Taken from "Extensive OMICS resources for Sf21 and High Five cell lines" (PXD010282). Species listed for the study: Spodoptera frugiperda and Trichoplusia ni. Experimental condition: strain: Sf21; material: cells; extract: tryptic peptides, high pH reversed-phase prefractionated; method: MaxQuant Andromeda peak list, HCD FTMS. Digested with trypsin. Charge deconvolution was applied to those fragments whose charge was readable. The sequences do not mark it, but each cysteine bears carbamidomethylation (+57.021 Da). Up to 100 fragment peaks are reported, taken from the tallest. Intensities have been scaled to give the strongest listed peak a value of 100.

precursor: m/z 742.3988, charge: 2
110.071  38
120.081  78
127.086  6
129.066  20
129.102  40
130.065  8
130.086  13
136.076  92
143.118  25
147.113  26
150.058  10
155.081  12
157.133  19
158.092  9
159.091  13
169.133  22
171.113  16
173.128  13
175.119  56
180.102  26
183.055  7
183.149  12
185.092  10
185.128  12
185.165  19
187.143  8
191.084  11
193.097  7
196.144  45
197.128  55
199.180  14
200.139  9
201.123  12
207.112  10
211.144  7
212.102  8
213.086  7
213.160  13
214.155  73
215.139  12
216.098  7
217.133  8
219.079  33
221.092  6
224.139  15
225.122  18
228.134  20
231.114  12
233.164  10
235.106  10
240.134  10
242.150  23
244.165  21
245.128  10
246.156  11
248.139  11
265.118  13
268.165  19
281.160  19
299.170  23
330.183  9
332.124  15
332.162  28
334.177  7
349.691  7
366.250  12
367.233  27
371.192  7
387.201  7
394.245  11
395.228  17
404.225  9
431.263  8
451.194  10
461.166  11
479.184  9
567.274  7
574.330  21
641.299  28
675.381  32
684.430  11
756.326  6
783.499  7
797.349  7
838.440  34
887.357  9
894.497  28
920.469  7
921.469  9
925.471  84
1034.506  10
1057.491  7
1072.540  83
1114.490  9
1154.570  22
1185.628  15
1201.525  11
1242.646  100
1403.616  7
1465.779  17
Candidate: QIGLFSYTGLTQR - very strong, 99%
PTMs: none; Chemical formula: C67H106N18O20; Precursor error: -0.0 ppm; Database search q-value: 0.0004
Assigned peaks:
175.119  y1
404.225  y3
574.330  y5
675.381  y6
838.440  y7
925.471  y8
1072.540  y9
1185.628  y10
1242.646  y11
242.150  b2
299.170  b3
158.092  y1-NH3
387.201  y3-NH3
224.139  b2-H2O
225.122  b2-NH3
281.160  b3-H2O
394.245  b4-H2O
395.228  b4-NH3
214.155  a2
143.118  IG-CO internal
171.113  IG internal
187.143  LT-CO internal
197.128  LT-H2O internal
207.112  FS-CO internal
215.139  LT internal
235.106  FS internal
265.118  YT internal
431.263  IGLF internal
120.081  immonium F
136.076  immonium Y